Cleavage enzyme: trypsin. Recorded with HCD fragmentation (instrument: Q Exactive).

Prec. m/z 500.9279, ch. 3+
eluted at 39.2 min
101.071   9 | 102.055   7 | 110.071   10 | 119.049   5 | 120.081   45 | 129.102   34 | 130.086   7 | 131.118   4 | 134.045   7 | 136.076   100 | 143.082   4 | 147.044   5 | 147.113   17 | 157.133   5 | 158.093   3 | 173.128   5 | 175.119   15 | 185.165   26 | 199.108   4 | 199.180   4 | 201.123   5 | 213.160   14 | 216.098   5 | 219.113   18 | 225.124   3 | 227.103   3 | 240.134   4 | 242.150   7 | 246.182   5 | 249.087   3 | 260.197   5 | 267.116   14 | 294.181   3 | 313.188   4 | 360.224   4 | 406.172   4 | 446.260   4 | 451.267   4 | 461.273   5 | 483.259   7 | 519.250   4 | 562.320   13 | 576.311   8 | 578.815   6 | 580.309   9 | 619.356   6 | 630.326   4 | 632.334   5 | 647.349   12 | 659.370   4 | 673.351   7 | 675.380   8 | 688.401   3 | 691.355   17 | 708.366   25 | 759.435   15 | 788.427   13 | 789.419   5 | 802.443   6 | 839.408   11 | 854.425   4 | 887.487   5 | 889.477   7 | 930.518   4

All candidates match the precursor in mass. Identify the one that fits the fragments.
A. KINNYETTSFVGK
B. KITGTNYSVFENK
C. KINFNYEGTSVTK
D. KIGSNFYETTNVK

Final answer: D, KIGSNFYETTNVK. Per candidate, the matched b and y ions number 1 for A, 1 for B, 1 for C and 8 for D.

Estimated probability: 0.99
Matched peaks:
147.113  y(1)
246.182  y(2)
360.224  y(3)
461.273  y(4)
562.320  y(5)
691.355  y(6)
854.425  y(7)
647.349  b(6)
129.102  y(1)-H2O
130.086  y(1)-NH3
673.351  y(6)-H2O
483.259  b(5)-NH3
630.326  b(6)-NH3
619.356  a(6)
406.172  int(GSNF)
102.055  imm(E)
120.081  imm(F)
136.076  imm(Y)